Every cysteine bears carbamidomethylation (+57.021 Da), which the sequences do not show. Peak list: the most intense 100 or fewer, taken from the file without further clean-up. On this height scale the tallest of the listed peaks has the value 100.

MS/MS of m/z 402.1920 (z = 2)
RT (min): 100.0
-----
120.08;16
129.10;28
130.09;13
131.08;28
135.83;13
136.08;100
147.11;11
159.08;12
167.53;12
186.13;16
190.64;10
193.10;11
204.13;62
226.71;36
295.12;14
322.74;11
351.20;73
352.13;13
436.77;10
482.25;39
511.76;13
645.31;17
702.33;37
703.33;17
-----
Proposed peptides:
  TGYMFGK, probability 99%
Formula: C37H54N8O10S; Theoretical neutral mass: 802.3684 Da; Precursor error: +1.4 ppm; Matched intensity: 79%; Backbone bonds with an ion: 6 of 6; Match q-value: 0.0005; Cleavage: one end was not made by the enzyme
What each peak is: y1+ = 147.11, y2+ = 204.13, y3+ = 351.20, y4+ = 482.25, y5+ = 645.31, y6+ = 702.33, b2+ = 159.08, y1-H2O+ = 129.10, y1-NH3+ = 130.09, y2-H2O+ = 186.13, a2+ = 131.08, int(YM) = 295.12, Imm-F = 120.08, Imm-Y = 136.08, y6+ 13C = 703.33

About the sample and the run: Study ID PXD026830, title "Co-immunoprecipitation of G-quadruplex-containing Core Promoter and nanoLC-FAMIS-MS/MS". Organism of origin: Homo sapiens. Experimental condition: strain: HEK293T; material: nuclear extract; extract: pull-down with biotinylated G4-containing core promoter DNA; treatment: vehicle (DMSO). The digesting enzyme was trypsin. Spectra from Orbitrap Exploris 480, fragmentation method HCD.